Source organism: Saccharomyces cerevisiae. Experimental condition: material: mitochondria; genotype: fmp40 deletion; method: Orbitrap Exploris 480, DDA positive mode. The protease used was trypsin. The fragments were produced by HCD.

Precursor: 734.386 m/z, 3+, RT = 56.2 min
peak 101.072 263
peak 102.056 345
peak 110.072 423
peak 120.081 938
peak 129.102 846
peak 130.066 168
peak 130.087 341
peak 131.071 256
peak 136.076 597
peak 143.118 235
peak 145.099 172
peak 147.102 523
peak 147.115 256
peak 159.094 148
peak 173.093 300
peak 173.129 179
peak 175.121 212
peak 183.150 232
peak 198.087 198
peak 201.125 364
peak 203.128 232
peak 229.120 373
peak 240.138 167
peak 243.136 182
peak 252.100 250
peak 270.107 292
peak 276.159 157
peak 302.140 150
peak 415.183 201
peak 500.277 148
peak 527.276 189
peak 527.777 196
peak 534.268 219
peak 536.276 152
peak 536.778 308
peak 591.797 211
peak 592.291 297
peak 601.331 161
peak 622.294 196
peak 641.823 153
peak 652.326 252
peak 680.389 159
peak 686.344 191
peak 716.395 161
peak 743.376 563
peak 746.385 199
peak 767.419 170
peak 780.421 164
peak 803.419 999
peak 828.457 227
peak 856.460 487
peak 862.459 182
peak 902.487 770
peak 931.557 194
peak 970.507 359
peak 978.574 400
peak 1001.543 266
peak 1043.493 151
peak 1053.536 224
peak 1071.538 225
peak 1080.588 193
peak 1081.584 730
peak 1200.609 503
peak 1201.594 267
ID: ERAELSGLNTEVVGIEDIEK 99%
Modifications: none | Elemental formula: C93H157N25O36 | Calculated monoisotopic mass: 2200.1223 Da | Intensity explained: 44% | Protein: Small ribosomal subunit protein uS15m (MRPS28, P21771) | Location: 111-130 | Taxon: Saccharomyces cerevisiae | Order not fixed by the main ion series: E1-S6, I15-I18
Annotation: a1 102.056 | y1-18 129.102 | y2-17^2 130.066 | y1-17 130.087 | y1 147.115 | y2 276.159 | internal-GIED 415.183 | b10-18^2 527.276 | b10-18^2+i 527.777 | b10^2 536.276 | b11-18^2 591.797 | b11-17^2 592.291 | b12-17^2 641.823 | b6 686.344 | b7 743.376 | y6 746.385 | y7 803.419 | a8 828.457 | b8 856.460 | y8 902.487 | b9 970.507 | y9 1001.543 | b10-18 1053.536 | b10 1071.538 | b11 1200.609